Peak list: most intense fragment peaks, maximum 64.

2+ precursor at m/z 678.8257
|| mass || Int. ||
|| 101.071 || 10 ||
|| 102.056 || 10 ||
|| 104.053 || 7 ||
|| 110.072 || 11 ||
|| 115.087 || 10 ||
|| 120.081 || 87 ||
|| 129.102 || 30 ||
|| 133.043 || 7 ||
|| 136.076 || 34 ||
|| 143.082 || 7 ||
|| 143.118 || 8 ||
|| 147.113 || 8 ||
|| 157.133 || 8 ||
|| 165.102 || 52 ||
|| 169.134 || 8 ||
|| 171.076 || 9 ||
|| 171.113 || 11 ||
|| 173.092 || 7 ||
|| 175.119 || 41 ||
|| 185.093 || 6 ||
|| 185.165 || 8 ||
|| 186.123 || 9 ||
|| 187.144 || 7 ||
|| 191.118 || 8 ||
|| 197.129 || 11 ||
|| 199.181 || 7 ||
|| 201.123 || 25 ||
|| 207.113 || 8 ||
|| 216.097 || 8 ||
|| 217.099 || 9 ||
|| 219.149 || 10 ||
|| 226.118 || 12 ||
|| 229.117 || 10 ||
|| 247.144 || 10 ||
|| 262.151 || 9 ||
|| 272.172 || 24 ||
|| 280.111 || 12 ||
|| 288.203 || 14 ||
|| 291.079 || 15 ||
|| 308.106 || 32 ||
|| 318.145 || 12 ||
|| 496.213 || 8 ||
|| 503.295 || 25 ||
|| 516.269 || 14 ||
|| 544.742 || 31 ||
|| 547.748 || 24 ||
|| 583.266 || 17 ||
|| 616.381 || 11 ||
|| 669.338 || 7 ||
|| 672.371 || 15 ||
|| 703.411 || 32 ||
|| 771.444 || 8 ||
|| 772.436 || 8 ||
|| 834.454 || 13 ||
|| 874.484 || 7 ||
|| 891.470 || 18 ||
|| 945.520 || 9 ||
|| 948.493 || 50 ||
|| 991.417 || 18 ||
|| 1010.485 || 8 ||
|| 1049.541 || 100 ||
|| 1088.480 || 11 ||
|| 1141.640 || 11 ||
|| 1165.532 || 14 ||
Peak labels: 175.119 (y(1)); 262.151 (y(2)); 503.295 (y(5)); 616.381 (y(6)); 703.411 (y(7)); 834.454 (y(8)); 891.470 (y(9)); 948.493 (y(10)); 1049.541 (y(11)); 308.106 (b(2)); 516.269 (y(11)-H2O^2+); 280.111 (a(2)); 143.118 (int LG-CO); 171.113 (int LG); 201.123 (int SL); 216.097 (int TGG); 104.053 (imm. M); 120.081 (imm. F); 133.043 (imm. C(cam))
Leading candidate: FC(cam)TGGMSLGALSR
Estimated probability: 99%
Molecular formula: C56H93N17O18S2 | Share of listed intensity explained: 47% | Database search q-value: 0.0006 | Residues the ladder does not order: F1-C2, G9-L11

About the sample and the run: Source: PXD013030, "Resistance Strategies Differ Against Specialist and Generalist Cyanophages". Recorded for this sample: organism: Synechococcus; treatment: cyanophage infection. Protein digestion was performed with trypsin. Instrument and fragmentation method: Q Exactive, HCD.